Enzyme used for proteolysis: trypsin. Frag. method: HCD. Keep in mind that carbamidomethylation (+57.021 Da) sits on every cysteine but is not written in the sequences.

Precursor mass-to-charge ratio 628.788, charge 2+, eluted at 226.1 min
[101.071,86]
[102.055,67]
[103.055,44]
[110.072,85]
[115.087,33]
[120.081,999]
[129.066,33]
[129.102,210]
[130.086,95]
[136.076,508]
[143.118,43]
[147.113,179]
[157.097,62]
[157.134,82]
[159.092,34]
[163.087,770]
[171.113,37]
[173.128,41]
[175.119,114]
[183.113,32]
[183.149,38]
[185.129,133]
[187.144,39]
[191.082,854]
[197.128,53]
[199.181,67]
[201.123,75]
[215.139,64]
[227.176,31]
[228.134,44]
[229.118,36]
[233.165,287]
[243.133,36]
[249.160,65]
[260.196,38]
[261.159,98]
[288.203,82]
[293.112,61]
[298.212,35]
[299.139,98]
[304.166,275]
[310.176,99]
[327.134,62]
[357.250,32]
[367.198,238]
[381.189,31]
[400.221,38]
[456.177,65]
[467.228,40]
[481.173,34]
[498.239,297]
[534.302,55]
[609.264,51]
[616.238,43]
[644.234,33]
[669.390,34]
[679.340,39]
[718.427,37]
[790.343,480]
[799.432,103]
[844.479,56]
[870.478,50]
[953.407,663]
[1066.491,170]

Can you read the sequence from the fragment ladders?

With m/z 628.788 and charge 2+, the precursor has a neutral mass of 1255.561 Da.

y ladder as read from the C-terminus, with water plus a proton (19.018) as the base:
y1 147.113: +128.095 = K
y2 310.176: +163.063 = Y
y3 367.198: +57.022 = G
y4 498.239: +131.041 = M
y6 790.343: +292.104 = possibly E + Y (order not shown)
y7 953.407: +163.064 = Y
y8 1066.491: +113.084 = L/I
Going from the last y ion to the whole peptide (MH+): 190.08 = F with the terminal +43.01

b ladder from the N-terminus, baseline proton = 1.007:
b1 191.082: +190.075 = F with the terminal +43.01
b2 304.166: +113.084 = L/I
b3 467.228: +163.062 = Y

The steps fix [Carbamyl]-FLY[292.104]MGYK, where a mass stands for residues that they leave open. Mass does not tell L from I, so L stands for either.

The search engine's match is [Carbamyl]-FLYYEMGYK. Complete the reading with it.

292.104: YE, 292.106 by calculation
Peptide mass: 1255.558 Da (calculated).

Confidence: very high
Ions assigned: 102.06 (immonium E) | 120.08 (immonium F) | 129.10 (y1-18) | 130.09 (y1-17) | 136.08 (immonium Y) | 147.11 (y1) | 163.09 (a1) | 191.08 (b1) | 293.11 (internal YE) | 299.14 (internal YY-28) | 304.17 (b2) | 310.18 (y2) | 327.13 (internal YY) | 367.20 (y3) | 456.18 (internal YYE) | 467.23 (b3) | 481.17 (internal YEMG) | 498.24 (y4) | 609.26 (y5-18) | 790.34 (y6) | 953.41 (y7) | 1066.49 (y8)